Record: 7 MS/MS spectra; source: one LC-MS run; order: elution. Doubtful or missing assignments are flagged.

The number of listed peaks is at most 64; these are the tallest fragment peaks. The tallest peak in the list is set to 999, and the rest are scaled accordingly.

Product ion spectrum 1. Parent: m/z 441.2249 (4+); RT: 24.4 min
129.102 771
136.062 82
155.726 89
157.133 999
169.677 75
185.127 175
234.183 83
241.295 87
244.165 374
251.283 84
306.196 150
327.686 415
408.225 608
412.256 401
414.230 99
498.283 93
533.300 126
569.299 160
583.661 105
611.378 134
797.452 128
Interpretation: ALASEKS(ph)PTADAKPAPK, probability 0.65; ALAS(ph)EKSPTADAKPAPK, probability 0.20
Too few site-determining ions to place the modification firmly.
Peaks accounted for under the best match: {"y1-H2O": 129.102, "a2": 157.133, "b2": 185.127, "y2": 244.165, "y6²⁺": 306.196, "y4": 412.256, "y10²⁺": 498.283, "y6": 611.378, "y8": 797.452}

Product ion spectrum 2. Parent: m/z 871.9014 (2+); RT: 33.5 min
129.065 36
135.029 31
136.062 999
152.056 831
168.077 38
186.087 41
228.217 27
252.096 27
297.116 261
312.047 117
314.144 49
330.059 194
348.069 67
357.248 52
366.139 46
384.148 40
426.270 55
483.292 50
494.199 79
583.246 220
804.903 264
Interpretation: QGQSQAASSSSVTS(ph)PIK, probability 0.75
Peaks accounted for: {"b2-H2O": 168.077, "b2": 186.087, "b3-NH3": 297.116, "b3": 314.144, "y3": 357.248, "b4-NH3": 384.148, "y4-H3PO4": 426.270, "b6-NH3": 583.246}

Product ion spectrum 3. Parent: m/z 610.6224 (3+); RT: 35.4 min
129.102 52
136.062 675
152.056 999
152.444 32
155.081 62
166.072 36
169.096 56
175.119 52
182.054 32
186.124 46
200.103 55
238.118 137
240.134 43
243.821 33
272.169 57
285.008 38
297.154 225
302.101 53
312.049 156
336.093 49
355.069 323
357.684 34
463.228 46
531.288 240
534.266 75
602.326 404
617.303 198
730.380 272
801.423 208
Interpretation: S(ph)PAGPAATPAQAQAASTPR, probability 0.95
Peaks accounted for: {"y1": 175.119, "b3-H3PO4": 238.118, "int PAA": 240.134, "y2": 272.169, "int PAQ": 297.154, "b3": 336.093, "b6-H3PO4": 463.228, "y5": 531.288, "b7-H3PO4": 534.266, "y6": 602.326, "y7": 730.380, "y8": 801.423}

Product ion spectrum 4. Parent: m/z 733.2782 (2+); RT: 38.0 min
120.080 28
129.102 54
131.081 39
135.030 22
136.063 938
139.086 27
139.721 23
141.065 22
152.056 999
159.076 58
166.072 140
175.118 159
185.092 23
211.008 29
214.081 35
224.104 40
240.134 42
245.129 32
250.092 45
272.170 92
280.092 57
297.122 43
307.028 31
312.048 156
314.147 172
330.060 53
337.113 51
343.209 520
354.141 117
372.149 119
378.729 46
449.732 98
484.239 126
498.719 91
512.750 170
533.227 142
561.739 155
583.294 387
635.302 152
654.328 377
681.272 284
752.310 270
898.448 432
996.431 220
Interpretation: TGSGS(ph)PFAGNS(ph)PAR, probability 0.98
Peaks accounted for: {"F immonium": 120.080, "a2": 131.081, "b2-H2O": 141.065, "b2": 159.076, "y1": 175.118, "int PF": 245.129, "y3": 343.209, "b5-H3PO4": 372.149, "y9-H3PO4²⁺": 449.732, "y9²⁺": 498.719, "y10-H3PO4²⁺": 533.227, "y11-H3PO4²⁺": 561.739, "y6-H3PO4": 583.294, "y7-H3PO4": 654.328, "y6": 681.272, "y7": 752.310, "y9-H3PO4": 898.448, "y9": 996.431}

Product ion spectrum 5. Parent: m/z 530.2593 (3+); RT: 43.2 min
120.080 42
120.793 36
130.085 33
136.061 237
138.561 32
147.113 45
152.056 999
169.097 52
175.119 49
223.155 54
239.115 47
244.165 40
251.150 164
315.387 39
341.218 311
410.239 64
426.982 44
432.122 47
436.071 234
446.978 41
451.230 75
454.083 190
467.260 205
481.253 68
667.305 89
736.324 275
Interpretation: HLAESESLLTS(ph)PPK, probability 0.90
Peaks accounted for: {"y1-NH3": 130.085, "y1": 147.113, "a2": 223.155, "y2": 244.165, "b2": 251.150, "y3": 341.218, "y4-H3PO4": 410.239, "b4": 451.230, "b6": 667.305, "b7-H2O": 736.324}

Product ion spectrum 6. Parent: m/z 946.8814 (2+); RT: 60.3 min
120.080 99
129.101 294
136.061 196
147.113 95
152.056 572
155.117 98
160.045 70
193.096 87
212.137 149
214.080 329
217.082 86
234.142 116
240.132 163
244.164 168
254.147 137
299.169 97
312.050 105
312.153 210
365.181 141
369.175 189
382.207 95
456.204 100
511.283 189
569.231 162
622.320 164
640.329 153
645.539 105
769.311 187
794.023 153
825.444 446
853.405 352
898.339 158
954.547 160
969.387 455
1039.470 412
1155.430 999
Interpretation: ASLGS(ph)LEGEAEAEASS(ph)PK, probability 0.55; AS(ph)LGSLEGEAEAEASS(ph)PK, probability 0.20; ASLGS(ph)LEGEAEAEAS(ph)SPK, probability 0.10
Too few site-determining ions to place the modification firmly.
Peaks accounted for under the best match: {"y1-H2O": 129.101, "y1": 147.113, "y2": 244.164, "b3-H2O": 254.147, "b6-H3PO4": 511.283, "y5": 569.231, "b7-H3PO4": 640.329, "y7": 769.311, "y8": 898.339, "y9": 969.387}

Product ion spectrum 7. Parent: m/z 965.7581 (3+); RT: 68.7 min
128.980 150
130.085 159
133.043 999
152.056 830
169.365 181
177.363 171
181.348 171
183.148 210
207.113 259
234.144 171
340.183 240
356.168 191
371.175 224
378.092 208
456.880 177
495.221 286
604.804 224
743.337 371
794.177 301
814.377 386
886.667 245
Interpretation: SFC(cam)PIELNINGS(ph)PGAESDLATFC(cam)TSK, probability 0.30; S(ph)FC(cam)PIELNINGSPGAESDLATFC(cam)TSK, probability 0.15; SFC(cam)PIELNINGSPGAES(ph)DLATFC(cam)TSK, probability 0.15
Too few site-determining ions to place the modification firmly.
Peaks accounted for under the best match: {"y1-NH3": 130.085, "C(cam) immonium": 133.043, "a2": 207.113, "y2": 234.144, "int C(cam)PI": 371.175, "y4": 495.221, "y6": 743.337, "y7": 814.377}

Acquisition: The specimen is from Homo sapiens. Conditions of this sample: material: cancer cell line. Proteins were digested with trypsin. Acquired on Q Exactive Plus.